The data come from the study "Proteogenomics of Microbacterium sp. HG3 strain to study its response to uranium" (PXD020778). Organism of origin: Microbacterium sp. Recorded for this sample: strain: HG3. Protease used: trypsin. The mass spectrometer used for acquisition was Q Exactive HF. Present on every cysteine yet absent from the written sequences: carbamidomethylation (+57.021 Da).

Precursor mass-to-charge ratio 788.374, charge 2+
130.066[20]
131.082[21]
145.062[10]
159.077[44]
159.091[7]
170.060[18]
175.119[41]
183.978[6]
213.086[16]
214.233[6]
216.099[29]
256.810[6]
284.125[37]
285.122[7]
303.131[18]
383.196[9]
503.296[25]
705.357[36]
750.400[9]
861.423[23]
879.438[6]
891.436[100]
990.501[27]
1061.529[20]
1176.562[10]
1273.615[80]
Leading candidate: SAGSPDAVWSDQVTR
Conf.: 0.99
Formula: C66H102N20O25; Calculated mass: 1574.7325 Da; Matched intensity: 82%; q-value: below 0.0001
Marked peaks:
130.066[20] (?)
131.082[21] (a2)
145.062[10] (int GS)
159.077[44] (b2)
159.091[7] (imm W)
170.060[18] (?)
175.119[41] (y1)
183.978[6] (?)
213.086[16] (int PD)
214.233[6] (?)
216.099[29] (b3)
256.810[6] (?)
284.125[37] (int PDA)
285.122[7] (b4-18)
303.131[18] (b4)
383.196[9] (int PDAV)
503.296[25] (y4)
705.357[36] (y6)
750.400[9] (?)
861.423[23] (?)
879.438[6] (?)
891.436[100] (y7)
990.501[27] (y8)
1061.529[20] (?)
1176.562[10] (y10)
1273.615[80] (y11)